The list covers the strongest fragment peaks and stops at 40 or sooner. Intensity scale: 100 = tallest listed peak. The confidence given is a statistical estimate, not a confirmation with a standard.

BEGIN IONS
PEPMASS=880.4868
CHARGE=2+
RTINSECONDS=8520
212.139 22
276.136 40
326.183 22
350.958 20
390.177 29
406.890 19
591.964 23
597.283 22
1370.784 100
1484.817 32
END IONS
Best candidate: M[Oxidation]KNPMLEVVSLLLEK, 60% / something unlisted, 40%
Assigned peaks: y12+ = 1370.784 | b2+ = 276.136 | b13+ = 1484.817 | b3+ = 390.177 | b2-CH4SO+ = 212.139 | b3-CH4SO+ = 326.183

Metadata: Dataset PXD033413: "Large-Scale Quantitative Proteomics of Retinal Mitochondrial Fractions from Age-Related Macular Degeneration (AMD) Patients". Organism(s): Homo sapiens. Conditions of this sample: material: retinal pigment epithelium, organelle-enriched fraction; clinical group: early AMD (Minnesota Grading System stage 2). Proteins were digested with trypsin. What were the spectra measured on? Orbitrap Fusion Lumos.